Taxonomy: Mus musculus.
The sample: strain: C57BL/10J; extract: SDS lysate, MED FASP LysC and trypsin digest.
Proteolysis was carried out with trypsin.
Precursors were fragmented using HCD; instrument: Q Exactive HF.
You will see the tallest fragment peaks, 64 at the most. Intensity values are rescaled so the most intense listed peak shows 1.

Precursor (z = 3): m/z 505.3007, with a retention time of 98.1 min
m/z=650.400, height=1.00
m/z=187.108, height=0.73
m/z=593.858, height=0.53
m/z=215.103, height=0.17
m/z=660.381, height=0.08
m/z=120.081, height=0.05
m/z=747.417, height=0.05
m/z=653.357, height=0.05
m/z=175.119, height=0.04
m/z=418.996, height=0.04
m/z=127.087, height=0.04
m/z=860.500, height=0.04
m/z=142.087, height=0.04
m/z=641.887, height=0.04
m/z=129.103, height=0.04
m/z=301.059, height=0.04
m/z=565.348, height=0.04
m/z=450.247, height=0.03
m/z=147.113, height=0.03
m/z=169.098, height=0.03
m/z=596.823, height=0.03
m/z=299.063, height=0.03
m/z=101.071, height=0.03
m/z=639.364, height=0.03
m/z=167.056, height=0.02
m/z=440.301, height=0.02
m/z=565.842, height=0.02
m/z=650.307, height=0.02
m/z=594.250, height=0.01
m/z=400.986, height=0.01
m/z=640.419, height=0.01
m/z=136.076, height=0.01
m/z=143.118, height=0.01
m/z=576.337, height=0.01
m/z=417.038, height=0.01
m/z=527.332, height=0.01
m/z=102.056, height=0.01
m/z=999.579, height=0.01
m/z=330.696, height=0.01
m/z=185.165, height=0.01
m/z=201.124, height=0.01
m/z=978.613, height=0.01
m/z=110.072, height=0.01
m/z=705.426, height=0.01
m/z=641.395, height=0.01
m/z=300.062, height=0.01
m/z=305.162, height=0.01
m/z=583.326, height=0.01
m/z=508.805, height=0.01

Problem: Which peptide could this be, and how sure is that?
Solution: DVIGLRISPLQFR - 0.99

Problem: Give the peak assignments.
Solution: Q immonium 101.07, F immonium 120.08, y1 175.12, a2 187.11, internal IS 201.12, b2 215.10, y2-NH3 305.16, y5^2 330.70, internal IGLR 440.30, y3 450.25, y8^2 508.81, y9^2 565.35, y10^2 593.86, y11-H2O^2 641.40, y11-NH3^2 641.89, y11^2 650.40, y5 660.38, y6 747.42, y7 860.50, y8-NH3 999.58